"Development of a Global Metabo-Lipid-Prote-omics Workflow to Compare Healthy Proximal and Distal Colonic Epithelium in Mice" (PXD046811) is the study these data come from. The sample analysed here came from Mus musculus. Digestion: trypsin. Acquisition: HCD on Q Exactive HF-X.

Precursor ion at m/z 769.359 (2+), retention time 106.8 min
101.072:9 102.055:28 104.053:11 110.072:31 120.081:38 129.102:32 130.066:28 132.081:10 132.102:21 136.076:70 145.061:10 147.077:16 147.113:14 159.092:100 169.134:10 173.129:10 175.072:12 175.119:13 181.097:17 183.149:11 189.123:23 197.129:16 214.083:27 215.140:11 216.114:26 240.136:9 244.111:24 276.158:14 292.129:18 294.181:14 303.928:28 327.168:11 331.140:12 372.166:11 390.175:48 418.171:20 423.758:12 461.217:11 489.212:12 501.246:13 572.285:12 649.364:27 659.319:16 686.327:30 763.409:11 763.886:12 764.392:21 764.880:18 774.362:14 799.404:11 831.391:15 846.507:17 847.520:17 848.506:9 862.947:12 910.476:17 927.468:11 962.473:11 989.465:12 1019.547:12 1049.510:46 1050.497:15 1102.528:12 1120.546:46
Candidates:
  SSGWASYLHSWSGL	99%
Mods: none; Chemical formula: C71H96N18O21; Calculated mass: 1536.6997 Da; Bond coverage: 10 of 13; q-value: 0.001; Peptide ends: one end was not made by the enzyme
Identified fragments: 132.10 y1; 189.12 y2; 276.16 y3; 686.33 y6; 799.40 y7; 962.47 y8; 1049.51 y9; 1120.55 y10; 175.07 b2; 418.17 b4; 489.21 b5; 989.47 b9; 1102.53 y10-18; 214.08 b3-18; 147.08 a2; 390.18 a4; 461.22 a5; 145.06 SG internal; 331.14 SGW internal; 501.25 SYLH internal; 110.07 H immonium; 136.08 Y immonium; 159.09 W immonium